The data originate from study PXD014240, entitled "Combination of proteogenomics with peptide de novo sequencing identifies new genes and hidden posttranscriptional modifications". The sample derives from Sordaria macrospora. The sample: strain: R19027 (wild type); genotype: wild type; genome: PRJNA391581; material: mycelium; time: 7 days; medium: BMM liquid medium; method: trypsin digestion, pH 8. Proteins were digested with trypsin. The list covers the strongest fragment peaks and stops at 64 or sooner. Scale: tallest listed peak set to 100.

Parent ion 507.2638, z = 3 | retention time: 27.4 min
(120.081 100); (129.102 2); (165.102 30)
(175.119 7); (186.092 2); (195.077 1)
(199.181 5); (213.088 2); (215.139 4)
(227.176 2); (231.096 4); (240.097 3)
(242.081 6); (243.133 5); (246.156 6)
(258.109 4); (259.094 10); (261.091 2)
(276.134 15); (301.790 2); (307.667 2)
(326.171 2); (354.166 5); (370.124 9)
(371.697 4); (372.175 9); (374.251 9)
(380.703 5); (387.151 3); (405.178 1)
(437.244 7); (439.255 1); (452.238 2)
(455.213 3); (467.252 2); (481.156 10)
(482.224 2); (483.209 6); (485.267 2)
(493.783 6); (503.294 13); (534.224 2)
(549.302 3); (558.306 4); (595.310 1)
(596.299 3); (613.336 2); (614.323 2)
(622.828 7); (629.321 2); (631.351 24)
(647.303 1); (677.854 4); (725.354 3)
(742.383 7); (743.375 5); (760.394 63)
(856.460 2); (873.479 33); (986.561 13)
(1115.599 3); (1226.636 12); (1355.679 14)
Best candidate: FQEELIEQEKAR
Probability: 99%
Mods: none; Theoretical neutral mass: 1518.7678 Da; Error: +1.1 ppm; Protein: PWWP domain-containing protein (SMACR_04341, A0A8S9A1I4); Position in protein: 297-308; Residues the ladder does not order: F1-Q2
Marked peaks:
120.081 imm. F
175.119 y1
199.181 int. LI-CO
215.139 int. EL-CO
227.176 int. LI
231.096 int. EE-CO
240.097 int. QE-H2O
243.133 int. EL
246.156 y2
258.109 int. QE
259.094 int. EE
276.134 b2
307.667 y5-NH3^2+
354.166 int. EEL-H2O
371.697 y6-H2O^2+
372.175 int. EEL
374.251 y3
380.703 y6^2+
387.151 int. QEE
405.178 b3
437.244 y7^2+
485.267 y8-NH3^2+
493.783 y8^2+
503.294 y4
534.224 b4
549.302 y9-H2O^2+
558.306 y9^2+
613.336 y5-H2O
614.323 y5-NH3
622.828 y10^2+
631.351 y5
647.303 b5
677.854 y11-H2O^2+
742.383 b6-H2O
760.394 b6
856.460 y7-NH3
873.479 y7
986.561 y8
1115.599 y9
1226.636 y10-H2O
1355.679 y11-NH3